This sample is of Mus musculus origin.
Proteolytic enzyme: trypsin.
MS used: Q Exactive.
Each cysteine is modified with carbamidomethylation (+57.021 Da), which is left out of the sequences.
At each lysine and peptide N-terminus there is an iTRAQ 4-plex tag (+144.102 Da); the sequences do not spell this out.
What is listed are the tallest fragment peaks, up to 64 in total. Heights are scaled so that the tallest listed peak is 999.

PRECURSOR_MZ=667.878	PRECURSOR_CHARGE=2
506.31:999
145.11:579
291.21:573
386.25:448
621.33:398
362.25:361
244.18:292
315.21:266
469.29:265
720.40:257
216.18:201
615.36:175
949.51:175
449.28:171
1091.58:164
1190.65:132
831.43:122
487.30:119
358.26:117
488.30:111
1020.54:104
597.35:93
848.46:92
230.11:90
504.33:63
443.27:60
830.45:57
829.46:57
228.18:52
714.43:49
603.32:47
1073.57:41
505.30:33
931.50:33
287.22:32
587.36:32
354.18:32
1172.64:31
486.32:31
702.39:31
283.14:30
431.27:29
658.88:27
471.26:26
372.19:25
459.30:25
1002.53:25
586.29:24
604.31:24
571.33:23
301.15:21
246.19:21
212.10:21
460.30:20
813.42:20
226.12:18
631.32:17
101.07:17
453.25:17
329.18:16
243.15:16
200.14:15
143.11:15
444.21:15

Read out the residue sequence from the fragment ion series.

With a charge of 2+, the precursor at m/z 667.878 amounts to 1333.741 Da as a neutral molecule.

y ladder, starting at 19.018 for water plus a proton, read from the C-terminus:
y1 291.21: +272.19 = K(+144.10)
y2 362.25: +71.04 = A
y3 449.28: +87.03 = S
y4 506.31: +57.03 = G
y5 621.33: +115.02 = D
y6 720.40: +99.07 = V
y7 848.46: +128.06 = Q
y8 949.51: +101.05 = T
y9 1020.54: +71.03 = A
y10 1091.58: +71.04 = A
Between the last y ion and the whole peptide (MH+): 243.17 = V with the terminal +144.10

b ladder, starting at 1.007 for a proton, read from the N-terminus:
b1 244.18: +243.17 = V with the terminal +144.10
b2 315.21: +71.03 = A
b3 386.25: +71.04 = A
b4 487.30: +101.05 = T
b5 615.36: +128.06 = Q
b6 714.43: +99.07 = V
b7 829.46: +115.03 = D

The peptide assignment is VAATQVDGSAK, for which the calculated mass is 1333.745 Da.

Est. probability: 99%
Annotation: 291.21 = y1; 362.25 = y2; 449.28 = y3; 506.31 = y4; 621.33 = y5; 720.40 = y6; 848.46 = y7; 949.51 = y8; 1020.54 = y9; 1091.58 = y10; 244.18 = b1; 315.21 = b2; 386.25 = b3; 487.30 = b4; 615.36 = b5; 714.43 = b6; 829.46 = b7; 431.27 = y3-18; 488.30 = y4-18; 603.32 = y5-18; 604.31 = y5-17; 702.39 = y6-18; 830.45 = y7-18; 831.43 = y7-17; 931.50 = y8-18; 1002.53 = y9-18; 1073.57 = y10-18; 469.29 = b4-18; 597.35 = b5-18; 216.18 = a1; 287.22 = a2; 358.26 = a3; 459.30 = a4; 587.36 = a5; 658.88 = parent-18(2+); 212.10 = internal-TQ-18; 230.11 = internal-TQ; 283.14 = internal-ATQ-18; 301.15 = internal-ATQ; 329.18 = internal-TQV; 372.19 = internal-AATQ; 444.21 = internal-TQVD; 101.07 = imm. Q; 145.11 = cleaved tag